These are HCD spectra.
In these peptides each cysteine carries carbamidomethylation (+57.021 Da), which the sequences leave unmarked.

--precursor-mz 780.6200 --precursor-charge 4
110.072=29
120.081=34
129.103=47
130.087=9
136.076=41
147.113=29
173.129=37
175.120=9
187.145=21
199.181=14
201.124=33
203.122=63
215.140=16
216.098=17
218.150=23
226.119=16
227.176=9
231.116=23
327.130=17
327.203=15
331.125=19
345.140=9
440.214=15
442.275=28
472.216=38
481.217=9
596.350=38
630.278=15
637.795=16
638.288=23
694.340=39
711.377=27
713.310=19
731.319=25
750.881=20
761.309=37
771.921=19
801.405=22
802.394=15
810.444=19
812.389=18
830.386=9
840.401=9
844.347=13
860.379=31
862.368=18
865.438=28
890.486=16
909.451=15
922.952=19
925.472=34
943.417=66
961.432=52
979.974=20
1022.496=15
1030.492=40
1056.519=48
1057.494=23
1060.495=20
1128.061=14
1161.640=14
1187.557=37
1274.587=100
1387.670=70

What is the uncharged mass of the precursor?
3118.451 Da, obtained as 4 × (m/z − 1.00728).

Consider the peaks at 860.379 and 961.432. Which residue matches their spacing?
Difference 101.053, in line with threonine (T) (residue mass 101.048).

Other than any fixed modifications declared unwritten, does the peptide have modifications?
Nope.

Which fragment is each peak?
y11 at 1274.587; y12 at 1387.670; b9-H2O at 943.417; a2 at 203.122; b9 at 961.432; y9 at 1056.519; y1-H2O at 129.103; y19++ at 1030.492; y12++ at 694.340; y5 at 596.350; b9-H2O++ at 472.216; b7 at 761.309; y10 at 1187.557; y8 at 925.472; y2-NH3 at 201.124; b8 at 860.379; y1 at 147.113; immonium H at 110.072; y16++ at 865.438; y6 at 711.377; b2 at 231.116; y2 at 218.150; y14++ at 801.405; int(TI-CO) at 187.145; b10 at 1060.495; y13++ at 750.881; y18++ at 979.974; y7 at 810.444; y17++ at 922.952; int(TND) at 331.125; int(TN) at 216.098; y11++ at 637.795; int(TI) at 215.140; int(IL-CO) at 199.181; y1-NH3 at 130.087; b9++ at 481.217; int(DGAT) at 345.140; int(IL) at 227.176

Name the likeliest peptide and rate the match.
  MVDKDGDVTVTNDGATILSMMDVDHQIAK 90%

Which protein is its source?
T-complex protein 1 subunit epsilon (CCT5, P48643), residues 61 to 89.